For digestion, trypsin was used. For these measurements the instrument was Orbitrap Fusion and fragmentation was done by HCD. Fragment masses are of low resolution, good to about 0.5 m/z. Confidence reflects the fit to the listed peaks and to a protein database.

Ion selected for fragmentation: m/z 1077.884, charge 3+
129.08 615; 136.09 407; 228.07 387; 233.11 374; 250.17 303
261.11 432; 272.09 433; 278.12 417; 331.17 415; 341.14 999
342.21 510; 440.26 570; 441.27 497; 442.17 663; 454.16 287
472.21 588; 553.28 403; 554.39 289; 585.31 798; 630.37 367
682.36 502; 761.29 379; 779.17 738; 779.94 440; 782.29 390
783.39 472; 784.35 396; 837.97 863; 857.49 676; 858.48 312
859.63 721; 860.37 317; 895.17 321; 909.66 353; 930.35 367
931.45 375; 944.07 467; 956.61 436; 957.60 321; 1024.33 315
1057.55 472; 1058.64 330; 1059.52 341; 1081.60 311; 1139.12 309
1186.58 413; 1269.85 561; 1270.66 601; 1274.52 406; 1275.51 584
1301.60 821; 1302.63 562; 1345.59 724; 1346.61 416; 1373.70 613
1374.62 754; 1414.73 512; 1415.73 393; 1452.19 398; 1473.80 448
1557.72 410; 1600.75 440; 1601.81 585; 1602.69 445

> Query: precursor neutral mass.
Take the m/z, subtract 1.00728, multiply what remains by 3, and you get 3230.630 Da.

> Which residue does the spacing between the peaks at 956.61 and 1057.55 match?
The residue matching the gap of 100.94 is threonine (T), residue mass 101.05.

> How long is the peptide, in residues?
The peptide has 28 residues.

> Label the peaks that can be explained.
* 837.97 = y15^2
* 1301.60 = y12 or b22^2
* 585.31 = b5
* 1345.59 = b11
* 857.49 = y8
* 129.08 = y1-H2O
* 472.21 = b4
* 1275.51 = y22^2
* 1414.73 = y13
* 682.36 = b6
* 1057.55 = y10
* 944.07 = y17^2
* 956.61 = y9
* 1346.61 = b11 M+1
* 331.17 = y3
* 1186.58 = y11
* 1557.72 = b13
* 136.09 = imm Y
* 1415.73 = y13 M+1
* 630.37 = y6
* 909.66 = b15^2
* 1058.64 = y10 M+1
* 957.60 = y9 M+1
* 858.48 = y8 M+1
* 454.16 = b4-H2O

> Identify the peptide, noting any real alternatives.
KLDDLPKDYQEPDPYLDETVNIALDLAK, 0.99

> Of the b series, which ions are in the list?
b4, b5, b6, b11, b13 and b15.